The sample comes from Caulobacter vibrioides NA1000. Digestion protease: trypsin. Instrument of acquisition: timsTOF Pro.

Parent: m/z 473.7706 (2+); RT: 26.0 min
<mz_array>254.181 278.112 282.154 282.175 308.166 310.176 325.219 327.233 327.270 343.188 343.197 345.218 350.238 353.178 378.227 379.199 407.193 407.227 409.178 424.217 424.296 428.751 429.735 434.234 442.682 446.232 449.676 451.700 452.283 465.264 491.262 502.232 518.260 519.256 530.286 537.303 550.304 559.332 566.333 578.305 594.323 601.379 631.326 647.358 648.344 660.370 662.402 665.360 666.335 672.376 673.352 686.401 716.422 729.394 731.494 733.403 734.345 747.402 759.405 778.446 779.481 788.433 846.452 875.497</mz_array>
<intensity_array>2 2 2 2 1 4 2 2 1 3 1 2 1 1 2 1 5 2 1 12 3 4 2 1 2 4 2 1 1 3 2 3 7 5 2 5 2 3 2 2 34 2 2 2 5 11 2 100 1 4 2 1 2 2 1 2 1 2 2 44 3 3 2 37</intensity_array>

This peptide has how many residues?
A total of 9 residues.

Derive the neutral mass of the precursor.
A neutral mass of 945.527 Da follows from (m/z − 1.00728) × 2.

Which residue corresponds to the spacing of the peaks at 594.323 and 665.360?
The gap equals 71.037 and corresponds to alanine (A), which has a residue mass of 71.037.

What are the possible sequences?
APIAGLNYK, probability 0.99

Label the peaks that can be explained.
665.360	y6
778.446	y7
875.497	y8
594.323	y5
424.217	y3
407.193	y3-NH3
537.303	y4
310.176	y2
278.112	int. NY
429.735	y8-NH3 2+
452.283	int. PIAGL

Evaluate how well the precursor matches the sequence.
The expected m/z is 473.7715, making the error -1.8 ppm.

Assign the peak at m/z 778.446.
The peak at m/z 778.446 comes from y7, that is, the last 7 residues (IAGLNYK), charge 1+.

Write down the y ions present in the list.
y2, y3, y4, y5, y6, y7 and y8.